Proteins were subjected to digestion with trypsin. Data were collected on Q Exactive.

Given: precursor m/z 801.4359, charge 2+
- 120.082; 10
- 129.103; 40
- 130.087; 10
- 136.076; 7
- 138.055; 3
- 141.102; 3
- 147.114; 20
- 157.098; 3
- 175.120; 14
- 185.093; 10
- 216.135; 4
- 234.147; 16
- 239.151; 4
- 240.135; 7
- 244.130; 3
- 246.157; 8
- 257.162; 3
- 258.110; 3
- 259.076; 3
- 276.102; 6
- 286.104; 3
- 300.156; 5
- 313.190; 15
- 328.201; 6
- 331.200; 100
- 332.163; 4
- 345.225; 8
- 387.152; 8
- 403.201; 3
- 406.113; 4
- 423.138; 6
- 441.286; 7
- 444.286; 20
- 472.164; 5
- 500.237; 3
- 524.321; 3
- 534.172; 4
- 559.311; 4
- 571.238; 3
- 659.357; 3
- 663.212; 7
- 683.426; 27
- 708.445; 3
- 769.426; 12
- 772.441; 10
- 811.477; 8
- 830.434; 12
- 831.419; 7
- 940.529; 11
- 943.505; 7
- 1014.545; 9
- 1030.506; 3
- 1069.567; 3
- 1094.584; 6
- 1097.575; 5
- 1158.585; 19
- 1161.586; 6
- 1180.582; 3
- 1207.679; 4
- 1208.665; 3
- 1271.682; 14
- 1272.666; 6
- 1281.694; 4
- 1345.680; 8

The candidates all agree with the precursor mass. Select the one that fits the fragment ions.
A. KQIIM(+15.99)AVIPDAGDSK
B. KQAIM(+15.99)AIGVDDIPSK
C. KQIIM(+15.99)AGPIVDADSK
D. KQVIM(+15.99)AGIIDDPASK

Answer: B
b and y ion matches: 4 for A, 17 for B, 4 for C and 4 for D.

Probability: 99%
Fragment assignments: 129.10 [y1-H2O] | 130.09 [y1-NH3] | 147.11 [y1] | 157.10 [internal GV] | 185.09 [internal PS] | 216.14 [y2-H2O] | 234.15 [y2] | 239.15 [b2-H2O] | 240.14 [b2-NH3] | 257.16 [b2] | 313.19 [y3-H2O] | 328.20 [b3] | 331.20 [y3] | 332.16 [internal AIM(+15.99)] | 387.15 [internal GVDD] | 403.20 [internal AIM(+15.99)A] | 441.29 [b4] | 444.29 [y4] | 524.32 [b5-CH4SO] | 559.31 [y5] | 659.36 [b6] | 708.45 [b7-CH4SO] | 772.44 [b7] | 830.43 [y8] | 943.51 [y9] | 1014.55 [y10] | 1094.58 [b11-CH4SO] | 1158.59 [b11] | 1161.59 [y11] | 1207.68 [b12-CH4SO] | 1271.68 [b12] | 1345.68 [y13]